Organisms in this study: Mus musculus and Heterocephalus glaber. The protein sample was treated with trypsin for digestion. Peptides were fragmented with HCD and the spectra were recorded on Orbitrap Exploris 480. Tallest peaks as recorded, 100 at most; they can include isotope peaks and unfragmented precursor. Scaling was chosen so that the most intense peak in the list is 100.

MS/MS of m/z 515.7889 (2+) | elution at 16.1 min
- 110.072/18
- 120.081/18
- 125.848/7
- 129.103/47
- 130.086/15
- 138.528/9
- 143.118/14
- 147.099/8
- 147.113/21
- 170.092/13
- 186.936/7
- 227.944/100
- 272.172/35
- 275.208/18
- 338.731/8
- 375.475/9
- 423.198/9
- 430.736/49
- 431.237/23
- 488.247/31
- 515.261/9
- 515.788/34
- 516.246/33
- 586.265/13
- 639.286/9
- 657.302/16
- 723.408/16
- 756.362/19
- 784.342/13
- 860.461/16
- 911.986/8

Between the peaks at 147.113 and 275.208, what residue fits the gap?
The peaks are 128.095 apart, matching lysine (K) with residue mass 128.095.

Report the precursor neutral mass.
1029.563 Da = 2 × (m/z − 1.00728).

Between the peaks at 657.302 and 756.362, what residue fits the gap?
Here the gap is 99.060, a match for valine (V) with its residue mass of 99.068.

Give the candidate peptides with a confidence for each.
1) GIHDSFVKK (firm)

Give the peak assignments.
- 147.113: y1
- 275.208: y2
- 723.408: y6
- 860.461: y7
- 430.736: y7++
- 423.198: b4
- 657.302: b6
- 756.362: b7
- 129.103: y1-H2O
- 130.086: y1-NH3
- 639.286: b6-H2O
- 143.118: a2
- 515.788: parent++
- 110.072: imm(H)
- 120.081: imm(F)
- 431.237: y7++ M+1

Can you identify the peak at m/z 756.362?
m/z 756.362 is b7: the first 7 residues (GIHDSFV), charge 1+.

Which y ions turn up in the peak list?
y1, y2, y6 and y7.

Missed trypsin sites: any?
It contains 1, located after K8.